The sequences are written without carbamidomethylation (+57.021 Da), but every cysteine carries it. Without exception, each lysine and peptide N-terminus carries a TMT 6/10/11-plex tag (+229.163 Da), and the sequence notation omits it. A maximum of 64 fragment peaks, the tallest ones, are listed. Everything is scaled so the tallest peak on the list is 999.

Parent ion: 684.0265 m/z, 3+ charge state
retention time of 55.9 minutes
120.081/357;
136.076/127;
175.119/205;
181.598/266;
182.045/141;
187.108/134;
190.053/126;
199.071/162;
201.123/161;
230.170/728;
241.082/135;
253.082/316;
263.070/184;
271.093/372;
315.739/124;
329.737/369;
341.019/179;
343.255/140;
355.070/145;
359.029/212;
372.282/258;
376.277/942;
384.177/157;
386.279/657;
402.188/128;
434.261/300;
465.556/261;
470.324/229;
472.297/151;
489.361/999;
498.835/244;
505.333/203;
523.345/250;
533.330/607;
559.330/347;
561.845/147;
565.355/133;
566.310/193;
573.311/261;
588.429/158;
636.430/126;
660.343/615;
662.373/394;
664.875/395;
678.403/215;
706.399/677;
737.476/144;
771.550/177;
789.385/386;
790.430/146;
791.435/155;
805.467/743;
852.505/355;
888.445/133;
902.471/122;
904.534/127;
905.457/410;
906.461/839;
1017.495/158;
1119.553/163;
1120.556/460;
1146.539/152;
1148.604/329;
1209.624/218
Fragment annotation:
805.467,b_5
230.170,whole tag
706.399,b_4
660.343,y_6
789.385,y_7
120.081,imm. F
559.330,b_3
1148.604,b_8
573.311,y_5
678.403,a_4
175.119,y_1
1017.495,y_9
1146.539,y_10
472.297,b_2
343.255,b_1
904.534,b_6
902.471,y_8
Top hit: IESFVVEDIESGVQNR (very strong, 99%)
Error: -0.2 ppm; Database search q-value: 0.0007; Source protein: RNA helicase (Rig1, A0A8I6GKW7); Protein's organism: Rattus norvegicus; Neutral mass: 2049.058 Da

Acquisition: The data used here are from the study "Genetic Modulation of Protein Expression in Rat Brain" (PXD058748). Species sampled: Rattus norvegicus. Sample details: material: whole brain. The protease here was trypsin. MS2 spectra: HCD, acquired on Orbitrap Fusion.